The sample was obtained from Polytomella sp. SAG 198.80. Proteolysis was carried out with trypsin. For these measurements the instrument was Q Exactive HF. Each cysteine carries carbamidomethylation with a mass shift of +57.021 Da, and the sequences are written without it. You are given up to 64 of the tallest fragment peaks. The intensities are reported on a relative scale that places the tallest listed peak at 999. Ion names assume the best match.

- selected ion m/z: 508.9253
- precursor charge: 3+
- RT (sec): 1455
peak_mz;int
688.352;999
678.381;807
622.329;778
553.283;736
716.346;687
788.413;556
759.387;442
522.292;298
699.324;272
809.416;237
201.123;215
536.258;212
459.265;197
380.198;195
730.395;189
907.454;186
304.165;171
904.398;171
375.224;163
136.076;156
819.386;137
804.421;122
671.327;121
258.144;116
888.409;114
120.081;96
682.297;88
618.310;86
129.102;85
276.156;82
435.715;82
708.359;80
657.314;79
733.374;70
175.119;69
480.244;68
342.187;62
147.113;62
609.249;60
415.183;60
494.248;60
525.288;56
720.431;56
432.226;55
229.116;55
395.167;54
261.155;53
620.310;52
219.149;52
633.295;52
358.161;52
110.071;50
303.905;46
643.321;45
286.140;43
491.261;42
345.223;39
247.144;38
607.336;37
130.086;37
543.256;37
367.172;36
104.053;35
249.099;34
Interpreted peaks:
y1 +K: 147.113
y2 +E: 276.156
y3 +V: 375.224
y4 +F: 522.292
y6 +GV: 678.381
y7 +M: 809.416
b3 +NAR: 342.187
b5 +PN: 553.283
b6 +Y: 716.346
y1-H2O: 129.102
y1-NH3: 130.086
y2-H2O: 258.144
b5-NH3: 536.258
b6-NH3: 699.324
a5: 525.288
a6: 688.352
int VE-CO: 201.123
int VF-CO: 219.149
int VE: 229.116
int VF: 247.144
int GVF: 304.165
M immonium: 104.053
F immonium: 120.081
Y immonium: 136.076
Call: NARPNYMGVFVEK - 99%
Theoretical neutral mass: 1523.7555 Da
Matched intensity: 54%
Bonds covered: 8 of 12
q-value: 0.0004
Residues the ladder does not order: N1-R3, P4-N5, G8-V9